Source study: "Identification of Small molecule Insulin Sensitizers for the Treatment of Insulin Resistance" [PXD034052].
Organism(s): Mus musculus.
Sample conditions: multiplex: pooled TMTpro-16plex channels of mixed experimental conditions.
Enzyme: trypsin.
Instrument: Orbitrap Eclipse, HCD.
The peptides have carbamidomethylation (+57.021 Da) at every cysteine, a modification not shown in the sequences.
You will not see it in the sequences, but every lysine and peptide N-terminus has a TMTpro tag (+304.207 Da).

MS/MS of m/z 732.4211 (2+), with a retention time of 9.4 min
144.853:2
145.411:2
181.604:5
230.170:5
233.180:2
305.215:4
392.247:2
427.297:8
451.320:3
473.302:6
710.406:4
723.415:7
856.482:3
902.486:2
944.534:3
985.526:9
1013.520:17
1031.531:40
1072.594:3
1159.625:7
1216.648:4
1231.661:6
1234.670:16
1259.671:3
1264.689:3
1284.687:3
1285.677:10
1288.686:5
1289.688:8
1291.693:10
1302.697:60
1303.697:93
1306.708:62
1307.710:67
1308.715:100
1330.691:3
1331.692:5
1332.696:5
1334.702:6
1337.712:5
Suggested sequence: SQGTALEK + a sodium ion in place of a proton (+21.982 Da) (site open)
Match confidence: very low, 30%
Other contenders: other - medium, 70%
Peaks accounted for: b7 at 1013.520 | a7 at 985.526 | prec-H2O^2+ at 723.415 | tag ion at 305.215 | y7 at 1072.594 | y1 at 451.320 | y6 at 944.534 | b1 at 392.247